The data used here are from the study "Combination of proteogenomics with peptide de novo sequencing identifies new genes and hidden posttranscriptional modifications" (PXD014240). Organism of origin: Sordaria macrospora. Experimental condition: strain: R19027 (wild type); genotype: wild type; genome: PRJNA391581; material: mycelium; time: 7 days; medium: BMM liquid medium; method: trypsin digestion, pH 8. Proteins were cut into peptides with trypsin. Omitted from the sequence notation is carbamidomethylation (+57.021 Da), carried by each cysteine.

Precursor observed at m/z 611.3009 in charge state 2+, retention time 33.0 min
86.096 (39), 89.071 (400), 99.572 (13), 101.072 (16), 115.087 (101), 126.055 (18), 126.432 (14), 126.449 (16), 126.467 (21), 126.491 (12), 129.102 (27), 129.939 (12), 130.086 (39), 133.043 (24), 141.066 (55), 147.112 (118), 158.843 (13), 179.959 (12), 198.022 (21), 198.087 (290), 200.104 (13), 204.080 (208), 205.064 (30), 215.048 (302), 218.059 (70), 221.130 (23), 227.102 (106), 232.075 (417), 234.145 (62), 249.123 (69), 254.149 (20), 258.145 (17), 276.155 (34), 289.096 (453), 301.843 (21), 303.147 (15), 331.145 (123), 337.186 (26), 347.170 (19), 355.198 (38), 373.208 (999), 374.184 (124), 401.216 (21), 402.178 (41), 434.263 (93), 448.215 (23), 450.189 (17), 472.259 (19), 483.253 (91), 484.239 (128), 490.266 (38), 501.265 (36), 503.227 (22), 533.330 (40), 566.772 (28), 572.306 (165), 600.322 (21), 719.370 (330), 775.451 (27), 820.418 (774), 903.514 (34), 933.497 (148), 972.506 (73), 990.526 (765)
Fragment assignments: y3+ at 373.208, y7+ at 820.418, y9+ at 990.526, b3+ at 289.096, b2+ at 232.075, y6+ at 719.370, a2+ at 204.080, y5+ at 572.306, y8+ at 933.497, y4-NH3+ at 484.239, a4+ at 374.184, int CGL at 331.145, y1+ at 147.112, int PE at 227.102, y4-H2O+ at 483.253, y9-H2O+ at 972.506, int CG at 218.059, int TF at 249.123, b4+ at 402.178, immonium L/I at 86.096, y1-NH3+ at 130.086, y3-H2O+ at 355.198, y4+ at 501.265, y2+ at 276.155, y10-H2O++ at 566.772, y1-H2O+ at 129.102, immonium C(cam) at 133.043, int TFAQ at 448.215, int TF-CO at 221.130, b5+ at 503.227, int FAQ at 347.170, y2-H2O+ at 258.145, immonium Q at 101.072, int AQ at 200.104
Top candidate: ACGLTFAQPEK (high, 99%)
Modified residues: only the fixed ones | Elemental formula: C53H84N14O17S | Theoretical neutral mass: 1220.5860 Da | Organism: Sordaria macrospora
Another precursor seems to contribute: M[+15.9949]GNQELVSLSK/2 at m/z 611.31, with b2+ at 205.064, y2+ at 234.145, y4+ at 434.263, y5+ at 533.330, y7+ at 775.451, y8+ at 903.514